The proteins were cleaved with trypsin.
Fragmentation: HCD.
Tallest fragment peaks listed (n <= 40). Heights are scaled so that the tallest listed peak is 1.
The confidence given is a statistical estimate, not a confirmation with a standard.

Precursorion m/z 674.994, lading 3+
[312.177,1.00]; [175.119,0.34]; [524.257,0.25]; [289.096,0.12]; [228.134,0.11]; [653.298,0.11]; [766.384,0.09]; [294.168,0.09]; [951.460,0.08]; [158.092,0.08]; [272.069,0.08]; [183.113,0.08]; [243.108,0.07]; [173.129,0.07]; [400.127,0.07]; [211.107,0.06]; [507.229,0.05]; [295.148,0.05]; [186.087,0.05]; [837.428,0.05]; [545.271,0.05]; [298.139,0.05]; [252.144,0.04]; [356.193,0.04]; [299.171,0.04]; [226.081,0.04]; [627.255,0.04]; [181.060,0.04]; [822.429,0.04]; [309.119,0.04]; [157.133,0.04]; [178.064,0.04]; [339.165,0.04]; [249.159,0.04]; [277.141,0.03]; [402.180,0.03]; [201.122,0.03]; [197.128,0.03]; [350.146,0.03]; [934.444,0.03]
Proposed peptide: LNQC[+57.0215]QLDSINALEPDHR
Match probability: 99%
Modifications: carbamidomethylation on C4 | Chemical formula: C83H135N27O30S | Theoretical neutral mass: 2021.9589 Da | Share of listed intensity explained: 83% | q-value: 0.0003 | Measured neutral mass: 2021.960 Da | Stretches of unproven order: L1-N2, C4-I9, P14-D15
Fragment assignments: 312.177 is y2; 175.119 is y1; 524.257 is y4; 289.096 is internal QC[+57.0215]; 228.134 is b2; 653.298 is y5; 766.384 is y6; 294.168 is y2-H2O; 951.460 is y8; 158.092 is y1-NH3; 183.113 is internal SI-H2O; 243.108 is internal NQ; 173.129 is internal SI-CO; 211.107 is b2-NH3; 507.229 is y4-NH3; 295.148 is y2-NH3; 186.087 is internal NA; 837.428 is y7; 356.193 is b3; 299.171 is internal INA; 627.255 is b5-NH3; 339.165 is b3-NH3; 402.180 is internal C[+57.0215]QL; 201.122 is internal SI; 350.146 is internal PDH; 934.444 is y8-NH3